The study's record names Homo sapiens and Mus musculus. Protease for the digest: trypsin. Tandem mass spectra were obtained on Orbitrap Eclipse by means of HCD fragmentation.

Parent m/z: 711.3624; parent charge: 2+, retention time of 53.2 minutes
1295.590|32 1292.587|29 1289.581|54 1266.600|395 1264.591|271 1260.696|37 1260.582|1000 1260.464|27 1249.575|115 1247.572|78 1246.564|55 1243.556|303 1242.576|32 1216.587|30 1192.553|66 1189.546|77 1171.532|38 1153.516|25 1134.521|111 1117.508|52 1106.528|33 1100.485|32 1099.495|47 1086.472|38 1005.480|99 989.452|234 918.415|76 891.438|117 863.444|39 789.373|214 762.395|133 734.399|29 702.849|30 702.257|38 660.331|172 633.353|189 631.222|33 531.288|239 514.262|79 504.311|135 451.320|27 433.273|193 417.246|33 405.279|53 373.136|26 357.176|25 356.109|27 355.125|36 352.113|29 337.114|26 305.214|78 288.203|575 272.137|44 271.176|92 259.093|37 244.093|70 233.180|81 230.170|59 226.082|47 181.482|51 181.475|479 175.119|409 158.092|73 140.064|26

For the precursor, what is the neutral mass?
From (m/z − 1.00728) × 2 we get 1420.710 Da.

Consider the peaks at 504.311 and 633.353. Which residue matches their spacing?
The match is glutamate (E): gap 129.042, residue mass 129.043.

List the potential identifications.
[+304.2071]-QAEEENELR
Certainty: very high

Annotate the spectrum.
288.203 y2, 175.119 y1, 531.288 y4, 989.452 y8, 789.373 y6, 433.273 b1, 633.353 b3, 660.331 y5, 504.311 b2, 762.395 b4, 891.438 b5, 1134.521 b7, 1005.480 b6, 271.176 y2-NH3, 514.262 y4-NH3, 305.214 tag ion, 918.415 y7, 158.092 y1-NH3, 244.093 int(EN), 405.279 a1, 226.082 int(EN-H2O), 863.444 a5, 259.093 int(EE), 355.125 int(EEN-H2O), 417.246 y3, 1106.528 a7, 702.849 precursor-NH3²⁺, 734.399 a4, 373.136 int(EEN), 357.176 int(NEL)

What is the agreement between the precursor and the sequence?
The mass error is -1.1 ppm, as the calculated m/z is 711.3632.

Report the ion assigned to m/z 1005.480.
It is b6 at m/z 1005.480: the first 6 residues (QAEEEN), charge 1+.

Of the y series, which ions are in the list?
y1, y2, y3, y4, y5, y6, y7 and y8.

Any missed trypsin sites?
It has none.